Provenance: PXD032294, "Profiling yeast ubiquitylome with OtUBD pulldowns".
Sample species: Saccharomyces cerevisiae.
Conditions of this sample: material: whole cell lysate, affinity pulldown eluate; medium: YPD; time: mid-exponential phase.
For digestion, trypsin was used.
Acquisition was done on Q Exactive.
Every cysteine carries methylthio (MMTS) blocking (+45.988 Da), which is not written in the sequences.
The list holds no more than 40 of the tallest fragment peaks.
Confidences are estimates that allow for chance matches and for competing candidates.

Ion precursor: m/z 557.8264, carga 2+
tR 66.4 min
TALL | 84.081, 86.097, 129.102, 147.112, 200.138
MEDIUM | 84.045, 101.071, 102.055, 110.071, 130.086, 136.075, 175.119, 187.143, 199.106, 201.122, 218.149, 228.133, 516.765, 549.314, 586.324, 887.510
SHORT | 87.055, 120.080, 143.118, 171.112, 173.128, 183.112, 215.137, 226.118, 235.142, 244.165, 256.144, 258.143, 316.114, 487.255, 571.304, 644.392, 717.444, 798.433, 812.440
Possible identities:
#1 NLDKVDLVAK (prob. 99%)
Elemental formula: C49H87N13O16 | Backbone bonds with an ion: 5 of 9 | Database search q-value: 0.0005 | Source protein: Mitochondrial inner membrane m-AAA protease component YTA10 (AFG3, P39925) | Protein positions: 703-712 | Observed mass: 1113.638 Da | Order taken from the database: N1-L2, D3-K4, V5-L7
Annotated peaks:
147.112  y1
218.149  y2
644.392  y6
887.510  y8
228.133  b2
798.433  b7
129.102  y1-H2O
130.086  y1-NH3
201.122  y2-NH3
87.055  a1
200.138  a2
549.314  prec-NH3^2
143.118  int(VA-CO)
171.112  int(VA)
84.081  K-NH3 immonium
86.097  L/I immonium